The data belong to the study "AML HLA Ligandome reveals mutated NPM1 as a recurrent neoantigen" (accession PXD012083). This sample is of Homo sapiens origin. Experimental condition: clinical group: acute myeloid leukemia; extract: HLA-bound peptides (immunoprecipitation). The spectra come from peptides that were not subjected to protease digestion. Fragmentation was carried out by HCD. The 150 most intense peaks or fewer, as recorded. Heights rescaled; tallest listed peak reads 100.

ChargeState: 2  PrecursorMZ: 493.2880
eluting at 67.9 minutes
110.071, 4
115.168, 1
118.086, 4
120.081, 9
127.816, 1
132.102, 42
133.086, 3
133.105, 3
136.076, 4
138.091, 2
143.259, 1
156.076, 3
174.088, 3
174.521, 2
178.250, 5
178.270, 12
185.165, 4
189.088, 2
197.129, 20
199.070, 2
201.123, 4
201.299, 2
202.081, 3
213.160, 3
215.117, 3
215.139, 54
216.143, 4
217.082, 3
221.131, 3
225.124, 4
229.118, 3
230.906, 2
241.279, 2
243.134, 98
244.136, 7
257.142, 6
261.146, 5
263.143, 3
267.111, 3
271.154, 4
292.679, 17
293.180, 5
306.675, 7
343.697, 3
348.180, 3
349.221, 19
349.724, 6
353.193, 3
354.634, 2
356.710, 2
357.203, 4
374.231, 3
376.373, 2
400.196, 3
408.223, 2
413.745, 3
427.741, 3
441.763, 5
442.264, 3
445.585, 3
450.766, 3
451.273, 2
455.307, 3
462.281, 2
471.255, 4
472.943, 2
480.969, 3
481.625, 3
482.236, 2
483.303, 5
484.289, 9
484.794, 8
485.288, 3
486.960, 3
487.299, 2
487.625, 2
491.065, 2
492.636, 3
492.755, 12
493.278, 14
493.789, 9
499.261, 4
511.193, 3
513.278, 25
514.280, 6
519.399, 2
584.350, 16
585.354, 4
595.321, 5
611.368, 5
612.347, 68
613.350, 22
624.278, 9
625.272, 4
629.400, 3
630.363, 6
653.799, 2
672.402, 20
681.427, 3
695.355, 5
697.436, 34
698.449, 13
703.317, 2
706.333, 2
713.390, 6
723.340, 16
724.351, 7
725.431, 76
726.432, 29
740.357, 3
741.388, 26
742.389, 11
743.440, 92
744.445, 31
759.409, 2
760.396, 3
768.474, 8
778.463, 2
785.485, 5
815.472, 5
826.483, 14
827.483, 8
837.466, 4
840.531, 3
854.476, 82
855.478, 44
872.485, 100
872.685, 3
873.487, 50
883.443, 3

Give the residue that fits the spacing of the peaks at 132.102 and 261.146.
Observed difference: 129.044. Matching residue: glutamate (E). Residue mass: 129.043.

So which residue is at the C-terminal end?
Leucine or isoleucine, symbol L/I.

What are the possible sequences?
IENRVLEL [confident, 99%]

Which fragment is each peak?
132.102 y1, 133.105 y1 M+1, 185.165 int VL-CO, 213.160 int VL, 215.139 a2, 216.143 a2 M+1, 225.124 b2-H2O, 243.134 b2, 244.136 b2 M+1, 257.142 b4^2+, 261.146 y2, 271.154 int NR, 306.675 b5^2+, 374.231 y3, 400.196 int ENR, 427.741 b7^2+, 483.303 int NRVL, 499.261 int ENRV, 513.278 b4, 514.280 b4 M+1, 584.350 a5, 585.354 a5 M+1, 595.321 b5-NH3, 612.347 b5, 613.350 b5 M+1, 629.400 y5, 697.436 a6, 725.431 b6, 726.432 b6 M+1, 743.440 y6, 744.445 y6 M+1, 826.483 a7, 827.483 a7 M+1, 854.476 b7, 855.478 b7 M+1, 872.485 y7, 873.487 y7 M+1

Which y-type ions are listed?
y1, y2, y3, y5, y6 and y7.